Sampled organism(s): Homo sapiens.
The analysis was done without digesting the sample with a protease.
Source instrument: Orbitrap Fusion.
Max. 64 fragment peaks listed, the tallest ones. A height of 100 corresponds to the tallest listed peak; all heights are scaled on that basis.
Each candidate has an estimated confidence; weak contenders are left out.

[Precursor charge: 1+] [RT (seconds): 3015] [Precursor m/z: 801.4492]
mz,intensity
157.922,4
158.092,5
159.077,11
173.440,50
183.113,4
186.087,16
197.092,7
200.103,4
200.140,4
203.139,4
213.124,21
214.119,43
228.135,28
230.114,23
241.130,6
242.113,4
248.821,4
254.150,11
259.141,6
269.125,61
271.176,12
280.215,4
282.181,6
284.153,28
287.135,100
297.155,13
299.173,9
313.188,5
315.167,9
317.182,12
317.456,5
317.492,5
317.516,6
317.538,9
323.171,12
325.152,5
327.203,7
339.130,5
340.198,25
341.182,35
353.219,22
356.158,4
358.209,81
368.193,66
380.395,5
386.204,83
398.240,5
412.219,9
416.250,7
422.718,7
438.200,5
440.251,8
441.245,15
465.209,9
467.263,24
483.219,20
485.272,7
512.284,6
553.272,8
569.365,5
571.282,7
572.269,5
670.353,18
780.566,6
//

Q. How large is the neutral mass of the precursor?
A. Multiplying (m/z − 1.00728) by 1 gives a neutral mass of 800.442 Da.

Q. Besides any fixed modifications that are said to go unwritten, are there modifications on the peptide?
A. No modification to report.

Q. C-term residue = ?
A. The residue is leucine or isoleucine (L/I).

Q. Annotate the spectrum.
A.
- b2, 159.077
- internal AAG, 200.103
- y2, 203.139
- internal AGV, 228.135
- b3, 230.114
- a4, 259.141
- b4-H2O, 269.125
- b4, 287.135
- y3-H2O, 299.173
- internal VVN, 313.188
- y3, 317.182
- internal AGVV, 327.203
- a5, 358.209
- b5-H2O, 368.193
- b5, 386.204
- y4-H2O, 398.240
- y4, 416.250
- b6-H2O, 467.263
- b6, 485.272
- b8, 670.353

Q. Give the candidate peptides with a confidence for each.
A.
- SAAGVVNAI [99%]

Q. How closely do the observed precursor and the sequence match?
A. Theoretical m/z 801.4465; mass error +3.4 ppm.